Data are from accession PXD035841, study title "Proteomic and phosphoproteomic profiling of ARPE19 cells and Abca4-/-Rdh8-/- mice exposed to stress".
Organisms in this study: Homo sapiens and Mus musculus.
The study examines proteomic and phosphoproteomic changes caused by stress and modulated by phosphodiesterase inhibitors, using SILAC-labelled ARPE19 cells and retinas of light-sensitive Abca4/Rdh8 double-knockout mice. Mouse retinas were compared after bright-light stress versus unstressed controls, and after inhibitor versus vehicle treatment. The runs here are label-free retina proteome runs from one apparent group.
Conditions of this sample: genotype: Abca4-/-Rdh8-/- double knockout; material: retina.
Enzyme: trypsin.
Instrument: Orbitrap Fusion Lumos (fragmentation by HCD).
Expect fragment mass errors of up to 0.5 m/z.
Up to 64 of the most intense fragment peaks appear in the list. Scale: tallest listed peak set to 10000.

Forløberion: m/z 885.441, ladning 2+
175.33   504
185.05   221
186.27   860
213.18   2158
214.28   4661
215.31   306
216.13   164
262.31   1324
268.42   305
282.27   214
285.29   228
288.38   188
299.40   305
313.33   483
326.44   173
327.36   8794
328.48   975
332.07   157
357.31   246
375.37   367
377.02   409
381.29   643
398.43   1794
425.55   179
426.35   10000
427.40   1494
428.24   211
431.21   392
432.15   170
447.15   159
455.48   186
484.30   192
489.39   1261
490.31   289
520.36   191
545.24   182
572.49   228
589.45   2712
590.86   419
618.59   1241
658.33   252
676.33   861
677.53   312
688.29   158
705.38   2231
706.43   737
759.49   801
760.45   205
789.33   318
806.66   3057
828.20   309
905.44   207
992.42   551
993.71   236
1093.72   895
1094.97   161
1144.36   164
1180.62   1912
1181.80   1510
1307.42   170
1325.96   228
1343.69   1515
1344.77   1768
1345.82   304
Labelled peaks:
mz,ion
175.33,y1
262.31,y2
375.37,y3
489.39,y4
618.59,y5
705.38,y6
806.66,y7
905.44,y8
1093.72,y10
1180.62,y11
590.86,y11++
1343.69,y12
214.28,b2
357.31,y3-H2O
1325.96,y12-H2O
572.49,b5-H2O
186.27,a2
490.31,y4 isotope
706.43,y6 isotope
1181.80,y11 isotope
Call: (+43.01)-AVNVYSTSVTSENLSR [fairly high]
Calculated mass: 1768.8592 Da
Share of listed intensity explained: 37%
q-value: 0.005
Precursor neutral mass: 1768.867 Da
Stretches of unproven order: A1-V2, N3-V4, T7-S8